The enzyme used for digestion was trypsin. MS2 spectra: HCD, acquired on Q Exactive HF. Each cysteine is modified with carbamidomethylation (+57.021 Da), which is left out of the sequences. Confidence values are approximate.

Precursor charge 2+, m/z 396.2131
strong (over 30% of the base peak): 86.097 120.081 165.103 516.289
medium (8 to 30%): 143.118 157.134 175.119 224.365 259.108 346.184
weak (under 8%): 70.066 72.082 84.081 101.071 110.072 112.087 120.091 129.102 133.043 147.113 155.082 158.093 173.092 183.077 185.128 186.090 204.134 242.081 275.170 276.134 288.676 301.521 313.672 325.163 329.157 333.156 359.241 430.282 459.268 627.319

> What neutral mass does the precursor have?
From (m/z − 1.00728) × 2 we get 790.412 Da.

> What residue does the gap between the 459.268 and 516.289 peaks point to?
The two peaks differ by 57.021; this matches glycine (G), residue mass 57.021.

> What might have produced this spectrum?
FQGIGNR
How sure: high, 95%
Runners-up: none

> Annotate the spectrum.
immonium L/I 86.097, immonium Q 101.071, immonium R-17 112.087, immonium F 120.081, y1-17 158.093, y1 175.119, b2-17 259.108, b2 276.134, y3-17 329.157, b3 333.156, y3 346.184, y4 459.268, y5 516.289, y6-17 627.319

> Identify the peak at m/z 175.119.
What appears at m/z 175.119 is y1, namely the last residue (R), charge 1+.

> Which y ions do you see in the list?
y1, y3, y4 and y5.

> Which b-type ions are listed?
b2 and b3.